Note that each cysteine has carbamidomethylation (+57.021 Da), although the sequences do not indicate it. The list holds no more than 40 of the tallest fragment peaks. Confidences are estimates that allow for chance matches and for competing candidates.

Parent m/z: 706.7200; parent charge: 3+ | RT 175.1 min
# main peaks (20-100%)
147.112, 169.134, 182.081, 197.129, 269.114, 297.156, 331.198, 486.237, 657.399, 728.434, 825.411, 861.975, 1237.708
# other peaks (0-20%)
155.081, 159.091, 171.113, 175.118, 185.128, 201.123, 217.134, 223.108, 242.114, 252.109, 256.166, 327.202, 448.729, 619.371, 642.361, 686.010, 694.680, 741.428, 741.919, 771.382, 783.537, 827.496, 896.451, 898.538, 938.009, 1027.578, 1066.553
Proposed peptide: [Carbamyl]-GVPVPGSPFPLEAVAPTKPSK - 0.90
Modifications: carbamylation on the N-terminus | Chemical formula: C98H156N24O28 | Monoisotopic mass: 2117.1521 Da | Cleavages seen: 11 of 20 | Source protein: Filamin-A (FLNA, P21333) | Protein positions: 1049-1069 | Species: Homo sapiens | Observed mass: 2117.138 Da | Residues whose order the peaks leave open: G1-P3, P5-S7, P8-F9, P10-L11, P16-K18, P19-S20
Assigned peaks:
- 169.134: int VP-CO
- 861.975: y17++
- 657.399: y6
- 1237.708: y12
- 331.198: y3
- 197.129: int VP
- 486.237: int PGSPF
- 728.434: y7
- 297.156: b3
- 147.112: y1
- 242.114: int PGS
- 741.428: y14++
- 898.538: y9
- 619.371: y12++
- 155.081: int PG
- 171.113: int AV
- 827.496: y8
- 1027.578: y10
- 327.202: int PTK

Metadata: Derived from Homo sapiens. Conditions of this sample: material: saphenous vein tissue; clinical group: varicose vein; extract: 4 M guanidine hydrochloride extract. Which fragmentation method? HCD.